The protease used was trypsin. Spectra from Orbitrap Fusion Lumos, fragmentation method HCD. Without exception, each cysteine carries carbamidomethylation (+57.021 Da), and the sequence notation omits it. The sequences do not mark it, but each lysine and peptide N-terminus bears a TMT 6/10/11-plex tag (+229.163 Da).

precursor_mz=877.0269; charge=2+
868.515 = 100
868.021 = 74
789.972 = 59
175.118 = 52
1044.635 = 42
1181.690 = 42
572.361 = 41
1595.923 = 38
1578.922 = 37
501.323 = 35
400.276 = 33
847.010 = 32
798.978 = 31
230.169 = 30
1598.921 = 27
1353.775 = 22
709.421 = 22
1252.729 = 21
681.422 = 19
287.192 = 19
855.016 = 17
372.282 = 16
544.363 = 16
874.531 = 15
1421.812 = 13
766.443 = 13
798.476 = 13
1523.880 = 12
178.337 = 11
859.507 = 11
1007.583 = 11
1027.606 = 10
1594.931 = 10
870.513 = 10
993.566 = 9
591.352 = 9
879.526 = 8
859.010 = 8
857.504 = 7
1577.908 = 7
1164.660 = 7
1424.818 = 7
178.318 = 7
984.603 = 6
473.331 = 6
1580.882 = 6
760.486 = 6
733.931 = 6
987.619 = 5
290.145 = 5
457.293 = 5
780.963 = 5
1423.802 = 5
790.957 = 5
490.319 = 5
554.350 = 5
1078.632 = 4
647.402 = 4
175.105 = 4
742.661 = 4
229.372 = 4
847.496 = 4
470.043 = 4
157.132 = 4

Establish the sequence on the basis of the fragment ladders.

The precursor sits at m/z 877.0269 with charge 2+, so the neutral mass is 1752.039 Da.

y ions in order from the C-terminus, measured from water plus a proton (19.018):
y1 175.118: +156.100 = R
y2 290.145: +115.027 = D
y3 647.402: +357.257 = K(+229.16)
y4 760.486: +113.084 = L/I
y5 874.531: +114.045 = N
y6 987.619: +113.088 = L/I
y7 1044.635: +57.016 = G
y8 1181.690: +137.055 = H
y9 1252.729: +71.039 = A
y10 1353.775: +101.046 = T
From the final y ion to the whole peptide (MH+): 399.27 = a mass that would fit A + V, or G + L/I, after taking off the terminal +229.16

b ladder, read from the N-terminal end, beginning with a proton (1.007):
b1 287.192: +286.185 = G with the terminal +229.16
b2 400.276: +113.084 = L/I
b3 501.323: +101.047 = T
b4 572.361: +71.038 = A
b5 709.421: +137.060 = H
b6 766.443: +57.022 = G
b7 879.526: +113.083 = L/I
b8 993.566: +114.040 = N
b? 1578.922: +585.356 = a gap that this step does not resolve
Step from the final b ion to the whole peptide (MH+ - H2O): 156.11 = R

The peptide comes out as GLTAHGINIKDR, calculated mass 1752.041 Da. The mass differences alone cannot distinguish L from I.

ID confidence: very strong, 99%
Fragment matches: y1 = 175.118 | cleaved tag = 230.169 | b1 = 287.192 | y2 = 290.145 | a2 = 372.282 | b2 = 400.276 | a3 = 473.331 | b3 = 501.323 | a4 = 544.363 | b4-H2O = 554.350 | b4 = 572.361 | y8²⁺ = 591.352 | y3 = 647.402 | a5 = 681.422 | b5 = 709.421 | y11²⁺ = 733.931 | y4 = 760.486 | b6 = 766.443 | b11-H2O²⁺ = 780.963 | b11²⁺ = 789.972 | y5-NH3 = 857.504 | precursor-H2O²⁺ = 868.021 | precursor-NH3²⁺ = 868.515 | y5 = 874.531 | b7 = 879.526 | y6 = 987.619 | b8 = 993.566 | y7-NH3 = 1027.606 | y7 = 1044.635 | y8-NH3 = 1164.660 | y8 = 1181.690 | y9 = 1252.729 | y10 = 1353.775 | b11 = 1578.922